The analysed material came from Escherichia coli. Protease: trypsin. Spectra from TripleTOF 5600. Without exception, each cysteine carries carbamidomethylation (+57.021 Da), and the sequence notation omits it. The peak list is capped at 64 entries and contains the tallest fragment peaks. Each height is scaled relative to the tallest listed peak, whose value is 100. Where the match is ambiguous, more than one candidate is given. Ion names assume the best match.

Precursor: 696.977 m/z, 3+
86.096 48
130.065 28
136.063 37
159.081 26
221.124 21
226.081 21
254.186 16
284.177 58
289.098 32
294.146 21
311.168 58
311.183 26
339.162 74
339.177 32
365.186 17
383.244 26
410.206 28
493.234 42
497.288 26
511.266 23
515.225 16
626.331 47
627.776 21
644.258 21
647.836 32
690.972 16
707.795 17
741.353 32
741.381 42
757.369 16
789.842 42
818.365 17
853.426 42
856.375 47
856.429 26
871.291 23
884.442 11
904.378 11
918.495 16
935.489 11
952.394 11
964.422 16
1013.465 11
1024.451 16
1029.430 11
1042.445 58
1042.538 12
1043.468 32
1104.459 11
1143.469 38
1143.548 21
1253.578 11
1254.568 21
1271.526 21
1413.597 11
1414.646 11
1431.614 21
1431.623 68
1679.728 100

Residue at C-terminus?
Lysine (K).

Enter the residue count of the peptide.
Residues: 17.

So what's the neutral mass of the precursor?
Take the m/z, subtract 1.00728, multiply what remains by 3, and you get 2087.909 Da.

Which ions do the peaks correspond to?
284.177: y2+ +HK | 383.244: y3+ +V | 497.288: y4+ +N | 626.331: y5+ +E | 741.353: y6+ +D | 856.375: y7+ +D | 1042.445: y8+ +W | 1431.614: y11+ +CQT | 789.842: y12++ +F | 1679.728: y13+ +T | 226.081: b2+ +(-17.03)-QN | 339.162: b3+ +L | 410.206: b4+ +A | 818.365: b7+ +TFC | 1024.451: y8-H2O+ | 1253.578: y10-H2O+ | 1254.568: y10-NH3+ | 627.776: y10-NH3++ | 1413.597: y11-H2O+ | 707.795: y11-NH3++ | 493.234: b5-H2O+ | 1029.430: b9-H2O+ | 311.168: a3+ | 690.972: p-H2O+++ | 289.098: internal CQ | 86.096: L/I immonium

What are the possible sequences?
(-17.03)-QNLATFCQTWDDENVHK [99%]

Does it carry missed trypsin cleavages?
There are none.

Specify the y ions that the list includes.
y2, y3, y4, y5, y6, y7, y8, y11, y12 and y13.

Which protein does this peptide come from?
Glutamate decarboxylase alpha (gadA, P58228), residues 58 to 74 (other genes whose proteins hold it: 1).